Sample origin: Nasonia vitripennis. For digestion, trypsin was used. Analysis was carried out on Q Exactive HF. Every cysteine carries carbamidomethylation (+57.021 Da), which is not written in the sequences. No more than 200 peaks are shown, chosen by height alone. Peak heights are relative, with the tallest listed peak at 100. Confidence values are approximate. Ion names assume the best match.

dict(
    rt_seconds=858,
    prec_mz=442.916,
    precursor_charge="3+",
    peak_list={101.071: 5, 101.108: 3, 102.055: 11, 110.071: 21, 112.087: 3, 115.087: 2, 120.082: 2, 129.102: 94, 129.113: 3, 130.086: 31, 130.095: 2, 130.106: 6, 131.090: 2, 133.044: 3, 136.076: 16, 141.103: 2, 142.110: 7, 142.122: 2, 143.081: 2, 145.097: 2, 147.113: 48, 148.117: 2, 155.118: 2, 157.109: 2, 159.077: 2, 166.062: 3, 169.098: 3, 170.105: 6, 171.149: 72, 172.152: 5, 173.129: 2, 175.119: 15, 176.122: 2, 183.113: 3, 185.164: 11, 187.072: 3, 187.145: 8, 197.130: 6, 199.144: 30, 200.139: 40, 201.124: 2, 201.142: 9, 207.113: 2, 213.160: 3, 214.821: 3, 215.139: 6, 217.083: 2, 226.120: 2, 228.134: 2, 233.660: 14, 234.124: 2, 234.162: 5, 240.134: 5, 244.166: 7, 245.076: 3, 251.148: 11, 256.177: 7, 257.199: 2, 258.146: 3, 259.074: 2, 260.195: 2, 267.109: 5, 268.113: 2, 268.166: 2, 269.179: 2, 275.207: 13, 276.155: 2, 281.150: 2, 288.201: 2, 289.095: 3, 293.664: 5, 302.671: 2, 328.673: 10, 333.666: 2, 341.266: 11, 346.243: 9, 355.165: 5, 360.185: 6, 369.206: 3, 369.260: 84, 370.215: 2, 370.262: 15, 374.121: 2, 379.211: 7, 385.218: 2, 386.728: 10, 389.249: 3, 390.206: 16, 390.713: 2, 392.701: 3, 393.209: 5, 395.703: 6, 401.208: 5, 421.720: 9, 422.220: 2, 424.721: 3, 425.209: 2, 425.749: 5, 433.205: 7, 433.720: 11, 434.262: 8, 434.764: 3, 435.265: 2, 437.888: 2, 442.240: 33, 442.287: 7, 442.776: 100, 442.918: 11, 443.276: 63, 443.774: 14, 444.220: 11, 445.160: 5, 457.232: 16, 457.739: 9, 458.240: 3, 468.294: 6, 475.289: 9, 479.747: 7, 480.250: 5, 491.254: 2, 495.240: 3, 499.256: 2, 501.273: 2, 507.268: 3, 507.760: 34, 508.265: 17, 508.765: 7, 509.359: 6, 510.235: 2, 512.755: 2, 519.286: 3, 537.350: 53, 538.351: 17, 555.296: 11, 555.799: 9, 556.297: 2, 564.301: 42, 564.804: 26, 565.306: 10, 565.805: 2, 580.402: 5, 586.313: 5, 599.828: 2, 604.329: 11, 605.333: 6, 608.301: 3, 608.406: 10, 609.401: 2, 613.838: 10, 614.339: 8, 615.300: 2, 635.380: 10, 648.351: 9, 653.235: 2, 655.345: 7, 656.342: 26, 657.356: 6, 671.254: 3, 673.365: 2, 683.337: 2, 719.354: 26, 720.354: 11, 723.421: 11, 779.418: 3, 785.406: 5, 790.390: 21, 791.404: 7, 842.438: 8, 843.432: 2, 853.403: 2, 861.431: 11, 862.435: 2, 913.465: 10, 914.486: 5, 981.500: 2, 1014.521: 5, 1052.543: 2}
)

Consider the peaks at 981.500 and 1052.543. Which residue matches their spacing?
Gap of 71.043 observed, consistent with residue mass 71.037 for alanine (A).

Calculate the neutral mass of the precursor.
From (m/z − 1.00728) × 3 we get 1325.726 Da.

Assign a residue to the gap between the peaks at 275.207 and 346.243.
Observed difference: 71.036. Matching residue: alanine (A). Residue mass: 71.037.

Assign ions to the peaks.
y1 +K = 147.113, y2 +K = 275.207, y3 +A = 346.243, y4 +E = 475.289, y5 +E = 604.329, y5^2 = 302.671, y6 +D = 719.354, y6^2 = 360.185, y7 +A = 790.390, y7^2 = 395.703, y8 +A = 861.431, y9^2 +P = 479.747, b2 +RV = 256.177, b3 +I = 369.260, b4^2 +P = 233.660, b5 +A = 537.350, b5^2 = 269.179, b7 +AD = 723.421, b9 +EE = 981.500, b9^2 = 491.254, b10 +A = 1052.543, y1-H2O = 129.102, y1-NH3 = 130.086, y2-H2O = 257.199, y5-H2O = 586.313, y5-H2O^2 = 293.664, a1 = 129.113, a3 = 341.266, a5 = 509.359, precursor^3 = 442.918, internal PAA = 240.134, internal DEE = 374.121, Imm-K = 101.108, Imm-E = 102.055, Imm-R-NH3 = 112.087, y1-NH3 M+1 = 131.090, y1 M+1 = 148.117, b4^2 M+1 = 234.162, b3 M+1 = 370.262, y9^2 M+1 = 480.250, b5 M+1 = 538.351, y5 M+1 = 605.333, y6 M+1 = 720.354, y8 M+1 = 862.435

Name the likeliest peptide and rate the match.
RVIPAADEEAKK
ID confidence: firm

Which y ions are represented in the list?
y1, y2, y3, y4, y5, y6, y7, y8 and y9.